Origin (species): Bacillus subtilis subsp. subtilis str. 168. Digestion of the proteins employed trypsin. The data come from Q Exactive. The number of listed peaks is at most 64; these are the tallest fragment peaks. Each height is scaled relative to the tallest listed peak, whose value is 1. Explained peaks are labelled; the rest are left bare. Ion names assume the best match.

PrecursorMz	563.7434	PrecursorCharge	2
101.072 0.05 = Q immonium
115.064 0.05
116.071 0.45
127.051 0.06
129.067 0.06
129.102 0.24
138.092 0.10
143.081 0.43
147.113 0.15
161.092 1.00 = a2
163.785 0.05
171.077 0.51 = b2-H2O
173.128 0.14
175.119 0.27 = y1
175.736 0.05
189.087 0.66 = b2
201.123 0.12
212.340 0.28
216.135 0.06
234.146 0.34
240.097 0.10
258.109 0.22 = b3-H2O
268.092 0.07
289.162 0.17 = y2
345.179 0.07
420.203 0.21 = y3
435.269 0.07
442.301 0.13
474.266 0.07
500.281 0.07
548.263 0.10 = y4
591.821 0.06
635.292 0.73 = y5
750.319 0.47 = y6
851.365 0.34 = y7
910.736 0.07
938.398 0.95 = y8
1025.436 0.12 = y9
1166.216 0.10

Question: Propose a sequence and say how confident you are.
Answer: TSSTDSQMNR [almost certain, 99%]

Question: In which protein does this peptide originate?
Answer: Purine nucleoside phosphorylase DeoD-type (deoD, O34925), residues 108 to 117.

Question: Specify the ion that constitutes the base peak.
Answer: m/z 161.092 is assigned as a2, that is, the first 2 residues (TS), charge 1+, minus CO.

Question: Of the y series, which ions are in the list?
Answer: y1, y2, y3, y4, y5, y6, y7, y8 and y9.

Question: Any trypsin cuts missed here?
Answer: No missed cleavages.